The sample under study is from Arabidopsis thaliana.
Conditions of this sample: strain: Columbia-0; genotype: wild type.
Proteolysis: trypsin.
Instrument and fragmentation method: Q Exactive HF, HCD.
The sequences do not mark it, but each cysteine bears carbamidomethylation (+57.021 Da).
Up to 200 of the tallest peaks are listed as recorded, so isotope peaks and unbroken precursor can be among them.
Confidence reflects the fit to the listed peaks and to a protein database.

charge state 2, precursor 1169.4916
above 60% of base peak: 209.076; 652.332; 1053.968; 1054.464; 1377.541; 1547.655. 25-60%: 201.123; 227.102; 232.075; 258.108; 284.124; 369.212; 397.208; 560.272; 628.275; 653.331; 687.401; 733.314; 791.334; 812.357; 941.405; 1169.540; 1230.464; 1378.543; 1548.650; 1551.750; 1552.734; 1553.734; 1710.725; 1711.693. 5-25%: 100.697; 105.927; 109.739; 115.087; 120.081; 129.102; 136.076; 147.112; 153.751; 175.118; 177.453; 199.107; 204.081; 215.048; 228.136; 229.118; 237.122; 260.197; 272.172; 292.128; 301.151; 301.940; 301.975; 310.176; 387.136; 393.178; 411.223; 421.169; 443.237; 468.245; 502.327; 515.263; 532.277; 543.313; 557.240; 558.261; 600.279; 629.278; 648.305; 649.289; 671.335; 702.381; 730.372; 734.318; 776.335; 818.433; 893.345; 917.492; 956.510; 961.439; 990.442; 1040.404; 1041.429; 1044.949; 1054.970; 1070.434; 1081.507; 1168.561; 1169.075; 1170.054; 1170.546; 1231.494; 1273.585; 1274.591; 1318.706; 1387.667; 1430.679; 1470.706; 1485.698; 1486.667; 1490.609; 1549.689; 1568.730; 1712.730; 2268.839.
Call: ACPEGLYGLFCEECPSGTYK
Chance of being right: 99%
Formula: C101H148N24O34S3 | Explained intensity: 53% | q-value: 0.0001 | Observed mass: 2336.969 Da | Residues whose order the peaks leave open: A1-C2, P3-L6, P15-S16
Ions assigned: F immonium = 120.081, y1-H2O = 129.102, Y immonium = 136.076, y1 = 147.112, int. PE-CO = 199.107, a2 = 204.081, int. PE = 227.102, b2 = 232.075, int. PEG = 284.124, y2 = 310.176, int. PEGL = 397.208, y3 = 411.223, y4 = 468.245, int. PEGLY = 560.272, a6 = 600.279, b6 = 628.275, b6+i = 629.278, y6 = 652.332, y6+i = 653.331, b7 = 791.334, y7 = 812.357, y8 = 941.405, b9 = 961.439, y18-H2O^2 = 1044.949, y18^2 = 1053.968, y18^2+i = 1054.464, y18^2+2i = 1054.970, y9 = 1070.434, y10 = 1230.464, y11 = 1377.541, y11+i = 1378.543, y12 = 1490.609, y13 = 1547.655, y13+i = 1548.650, y14 = 1710.725